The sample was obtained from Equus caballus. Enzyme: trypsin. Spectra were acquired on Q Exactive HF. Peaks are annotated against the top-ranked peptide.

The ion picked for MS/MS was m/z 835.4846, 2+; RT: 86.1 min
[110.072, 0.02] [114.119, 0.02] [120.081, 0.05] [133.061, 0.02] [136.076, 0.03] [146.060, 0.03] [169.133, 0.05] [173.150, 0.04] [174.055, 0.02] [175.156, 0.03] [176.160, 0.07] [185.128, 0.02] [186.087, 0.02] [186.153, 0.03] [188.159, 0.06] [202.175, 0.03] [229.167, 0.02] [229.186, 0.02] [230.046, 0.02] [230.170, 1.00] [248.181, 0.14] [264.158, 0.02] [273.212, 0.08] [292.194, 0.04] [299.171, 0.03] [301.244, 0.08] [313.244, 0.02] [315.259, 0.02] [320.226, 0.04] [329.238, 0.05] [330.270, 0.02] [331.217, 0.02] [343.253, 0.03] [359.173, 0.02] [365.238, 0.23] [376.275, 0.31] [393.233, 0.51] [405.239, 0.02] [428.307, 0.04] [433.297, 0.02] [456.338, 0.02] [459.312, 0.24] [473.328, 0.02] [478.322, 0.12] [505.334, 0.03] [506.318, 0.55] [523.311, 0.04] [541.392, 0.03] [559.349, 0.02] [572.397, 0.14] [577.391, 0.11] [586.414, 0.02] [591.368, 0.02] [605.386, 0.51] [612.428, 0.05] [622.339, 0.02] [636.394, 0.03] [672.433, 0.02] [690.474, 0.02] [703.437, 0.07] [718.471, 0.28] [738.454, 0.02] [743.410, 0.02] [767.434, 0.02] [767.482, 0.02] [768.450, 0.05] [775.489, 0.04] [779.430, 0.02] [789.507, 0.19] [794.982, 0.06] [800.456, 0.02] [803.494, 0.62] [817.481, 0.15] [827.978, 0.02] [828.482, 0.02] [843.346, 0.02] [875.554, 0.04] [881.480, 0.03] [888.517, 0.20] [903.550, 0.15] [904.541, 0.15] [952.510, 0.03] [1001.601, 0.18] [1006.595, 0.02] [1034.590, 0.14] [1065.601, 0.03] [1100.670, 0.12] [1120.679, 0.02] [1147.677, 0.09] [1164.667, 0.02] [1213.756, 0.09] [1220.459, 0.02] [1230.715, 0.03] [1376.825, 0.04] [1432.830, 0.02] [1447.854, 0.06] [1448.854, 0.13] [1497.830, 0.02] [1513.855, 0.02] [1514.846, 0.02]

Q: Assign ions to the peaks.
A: 376.275 = y1+, 523.311 = y2+, 636.394 = y3+, 767.434 = y4+, 881.480 = y5+, 952.510 = y6+, 1065.601 = y7+, 1164.667 = y8+, 393.233 = b1+, 506.318 = b2+, 605.386 = b3+, 718.471 = b4+, 789.507 = b5+, 903.550 = b6+, 1034.590 = b7+, 1147.677 = b8+, 459.312 = y2-CH4SO+, 572.397 = y3-CH4SO+, 703.437 = y4-CH4SO+, 817.481 = y5-CH4SO+, 888.517 = y6-CH4SO+, 1001.601 = y7-CH4SO+, 1100.670 = y8-CH4SO+, 1213.756 = y9-CH4SO+, 1230.715 = b9-CH4SO+, 365.238 = a1+, 478.322 = a2+, 577.391 = a3+, 690.474 = a4+, 875.554 = a6+, 1006.595 = a7+, 803.494 = p-CH4SO++, 299.171 = int. LAN, 359.173 = int. NML, 136.076 = imm Y, 230.170 = intact tag, 904.541 = b6+ 13C

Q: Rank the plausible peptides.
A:
1. (+229.16)-YLVLANMLM(+15.99)K(+229.16), 99%

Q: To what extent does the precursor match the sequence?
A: Calculated m/z: 835.4929; error: -9.9 ppm.